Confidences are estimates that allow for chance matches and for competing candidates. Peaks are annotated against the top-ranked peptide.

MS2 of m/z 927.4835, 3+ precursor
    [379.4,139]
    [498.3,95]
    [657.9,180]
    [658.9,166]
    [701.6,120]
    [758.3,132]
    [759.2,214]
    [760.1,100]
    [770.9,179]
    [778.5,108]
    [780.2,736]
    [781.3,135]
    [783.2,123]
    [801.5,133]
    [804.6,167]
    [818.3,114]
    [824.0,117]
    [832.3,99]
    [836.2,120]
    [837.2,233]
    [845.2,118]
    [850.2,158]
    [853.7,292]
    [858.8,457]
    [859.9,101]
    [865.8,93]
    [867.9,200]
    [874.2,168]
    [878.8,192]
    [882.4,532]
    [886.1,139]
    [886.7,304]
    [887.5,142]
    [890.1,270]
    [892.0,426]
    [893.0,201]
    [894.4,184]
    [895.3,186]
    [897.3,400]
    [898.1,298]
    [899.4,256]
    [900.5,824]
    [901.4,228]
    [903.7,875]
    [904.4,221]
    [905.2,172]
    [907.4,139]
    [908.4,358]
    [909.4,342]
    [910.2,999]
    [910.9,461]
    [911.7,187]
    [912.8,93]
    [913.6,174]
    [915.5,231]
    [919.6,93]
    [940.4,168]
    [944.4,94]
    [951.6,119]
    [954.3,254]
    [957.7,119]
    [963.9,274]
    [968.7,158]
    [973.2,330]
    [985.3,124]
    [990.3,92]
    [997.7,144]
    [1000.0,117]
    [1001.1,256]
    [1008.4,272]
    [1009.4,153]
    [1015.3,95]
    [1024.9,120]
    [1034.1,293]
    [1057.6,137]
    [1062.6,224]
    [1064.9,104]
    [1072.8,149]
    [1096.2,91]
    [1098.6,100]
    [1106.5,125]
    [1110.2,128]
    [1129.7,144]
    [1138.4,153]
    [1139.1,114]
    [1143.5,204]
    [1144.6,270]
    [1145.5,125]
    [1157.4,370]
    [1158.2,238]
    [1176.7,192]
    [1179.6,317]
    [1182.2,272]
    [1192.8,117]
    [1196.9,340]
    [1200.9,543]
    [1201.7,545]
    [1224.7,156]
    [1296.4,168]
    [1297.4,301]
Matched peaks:
758.3 b8
780.2 y7 or b17++
837.2 b18++
1001.1 b21++
Best match: VNAVDTTGAGDAFVAGILSQLSVDFSLL
Match confidence: 30%
Runners-up: VDAAQQRASTTAATVGQHAGGAAATVGRR at M+1 [10%]
Another sequence also explains some of the peaks.
Observed mass: 2779.429 Da

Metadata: Proteins were proteolysed with trypsin. Fragment ions were generated by CID. MS2 resolution: low (0.5 m/z tolerance).